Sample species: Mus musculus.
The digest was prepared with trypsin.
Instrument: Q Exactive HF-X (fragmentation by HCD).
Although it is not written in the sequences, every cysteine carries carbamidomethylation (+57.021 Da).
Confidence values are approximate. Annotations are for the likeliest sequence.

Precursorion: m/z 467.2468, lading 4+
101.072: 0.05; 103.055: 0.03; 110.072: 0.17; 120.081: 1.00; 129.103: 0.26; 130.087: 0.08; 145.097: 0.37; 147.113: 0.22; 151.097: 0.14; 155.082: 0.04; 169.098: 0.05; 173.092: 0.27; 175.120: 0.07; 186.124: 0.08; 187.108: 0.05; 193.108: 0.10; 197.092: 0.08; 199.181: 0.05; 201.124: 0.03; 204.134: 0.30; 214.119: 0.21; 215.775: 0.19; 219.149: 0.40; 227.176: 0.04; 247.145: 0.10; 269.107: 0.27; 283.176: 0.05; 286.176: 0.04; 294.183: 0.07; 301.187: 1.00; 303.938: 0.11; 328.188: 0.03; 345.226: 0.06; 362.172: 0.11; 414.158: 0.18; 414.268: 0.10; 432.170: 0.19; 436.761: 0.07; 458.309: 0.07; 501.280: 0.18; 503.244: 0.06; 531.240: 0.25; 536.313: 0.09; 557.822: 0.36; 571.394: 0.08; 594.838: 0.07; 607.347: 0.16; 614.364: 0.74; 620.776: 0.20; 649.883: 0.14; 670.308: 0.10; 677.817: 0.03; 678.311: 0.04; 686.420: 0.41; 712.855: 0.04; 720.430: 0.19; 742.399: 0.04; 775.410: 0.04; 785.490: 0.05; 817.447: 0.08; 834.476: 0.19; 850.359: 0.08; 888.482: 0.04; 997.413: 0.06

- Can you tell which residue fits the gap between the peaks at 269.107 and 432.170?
  That is a gap of 163.063, so it matches tyrosine (Y) (residue mass 163.063).

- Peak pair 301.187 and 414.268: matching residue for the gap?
  Observed 113.081, residue mass 113.084, matched to leucine or isoleucine (L/I).

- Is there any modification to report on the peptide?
  None.

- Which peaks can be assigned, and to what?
  110.07 -> imm(H), 120.08 -> imm(F), 129.10 -> y1-H2O, 130.09 -> y1-NH3, 147.11 -> y1, 151.10 -> y3^2+, 155.08 -> internal PG, 186.12 -> y2-H2O, 187.11 -> y2-NH3, 199.18 -> internal LI-CO, 204.13 -> y2, 227.18 -> internal LI, 269.11 -> b2, 283.18 -> y3-H2O, 301.19 -> y3, 328.19 -> internal DVL, 414.16 -> b3-H2O, 414.27 -> y4, 432.17 -> b3, 503.24 -> a4, 531.24 -> b4, 594.84 -> y11^2+, 620.78 -> b10^2+, 670.31 -> b11^2+, 678.31 -> b5, 850.36 -> b7

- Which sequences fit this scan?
  * HMYVFGDFKDVLIPGK - 99%
Apparently also in the isolation window: FVDILGLR [z=2] - 175.12 -> y1, 247.15 -> b2, 345.23 -> y3, 362.17 -> b3, 458.31 -> y4, 571.39 -> y5, 686.42 -> y6, 785.49 -> y7